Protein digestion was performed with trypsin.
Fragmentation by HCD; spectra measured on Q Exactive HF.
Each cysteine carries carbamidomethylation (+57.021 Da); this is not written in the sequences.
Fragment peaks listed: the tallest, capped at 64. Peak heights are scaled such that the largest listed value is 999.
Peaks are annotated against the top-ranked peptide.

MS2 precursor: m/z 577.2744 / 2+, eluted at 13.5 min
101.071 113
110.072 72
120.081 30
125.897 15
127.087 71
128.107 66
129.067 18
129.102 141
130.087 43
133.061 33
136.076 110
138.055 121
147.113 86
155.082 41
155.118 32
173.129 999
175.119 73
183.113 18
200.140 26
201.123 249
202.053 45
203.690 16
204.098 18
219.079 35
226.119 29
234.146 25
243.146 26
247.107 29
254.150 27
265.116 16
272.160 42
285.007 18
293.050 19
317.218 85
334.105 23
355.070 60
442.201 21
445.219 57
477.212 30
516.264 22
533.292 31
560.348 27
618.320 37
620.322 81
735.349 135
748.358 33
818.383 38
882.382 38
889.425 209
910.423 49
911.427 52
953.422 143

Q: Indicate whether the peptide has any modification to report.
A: Yes, it bears oxidation on M4.

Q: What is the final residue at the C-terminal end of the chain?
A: It is lysine (K).

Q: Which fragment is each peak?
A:
* 147.11 = y1 +K
* 317.22 = y3 +GL
* 533.29 = y5 +TD
* 620.32 = y6 +S
* 735.35 = y7 +D
* 882.38 = y8 +M(+15.99)
* 953.42 = y9 +A
* 477.21 = y9(2+)
* 201.12 = b2 +TV
* 272.16 = b3 +A
* 129.10 = y1-H2O
* 130.09 = y1-NH3
* 516.26 = y5-NH3
* 818.38 = y8-CH4SO
* 889.43 = y9-CH4SO
* 445.22 = y9-CH4SO(2+)
* 183.11 = b2-H2O
* 254.15 = b3-H2O
* 173.13 = a2
* 219.08 = internal-AM(+15.99)
* 334.11 = internal-AM(+15.99)D

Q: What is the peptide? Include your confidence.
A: TVAM(+15.99)DSTDGLK
Confidence: firm

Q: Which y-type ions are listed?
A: y1, y3, y5, y6, y7, y8 and y9.